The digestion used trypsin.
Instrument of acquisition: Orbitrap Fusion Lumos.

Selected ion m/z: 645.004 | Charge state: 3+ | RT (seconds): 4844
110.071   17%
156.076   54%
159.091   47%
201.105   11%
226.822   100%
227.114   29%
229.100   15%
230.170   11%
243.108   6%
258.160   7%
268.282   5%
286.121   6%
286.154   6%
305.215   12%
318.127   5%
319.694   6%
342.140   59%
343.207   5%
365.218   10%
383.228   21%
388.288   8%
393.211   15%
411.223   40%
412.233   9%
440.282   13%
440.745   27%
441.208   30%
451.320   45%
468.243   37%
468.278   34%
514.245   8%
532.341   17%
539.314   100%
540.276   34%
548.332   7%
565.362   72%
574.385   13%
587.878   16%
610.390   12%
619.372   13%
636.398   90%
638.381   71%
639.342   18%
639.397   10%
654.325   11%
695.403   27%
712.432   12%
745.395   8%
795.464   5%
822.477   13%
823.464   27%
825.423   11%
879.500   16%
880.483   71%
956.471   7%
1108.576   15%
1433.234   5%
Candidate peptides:
  [TMTpro]-YAVGQGPMWVVVN[Deamidated]AH, 99%
Molecular formula: C83[13C]7H134N20[15N]2O23S; Calculated monoisotopic mass: 1931.9888 Da; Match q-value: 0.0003
Annotated peaks: 539.314: b2+, 638.381: b3+, 880.483: b6+, 342.140: y3+, 156.076: y1+, 159.091: imm. W, 540.276: y5+, 468.278: b1+, 441.208: y4+, 227.114: y2+, 823.464: b5+, 695.403: b4+, 639.342: y6+, 110.071: imm. H, 1108.576: b8+, 229.100: internal-PM, 440.282: a1+, 305.215: intact tag, 610.390: a3+, 825.423: y7+, 201.105: internal-PM-CO, 514.245: internal-PMWV, 258.160: internal-WV-CO, 956.471: y8+, 286.154: internal-WV, 243.108: internal-GQG, 286.121: internal-GPM, 795.464: a5+, 318.127: internal-MW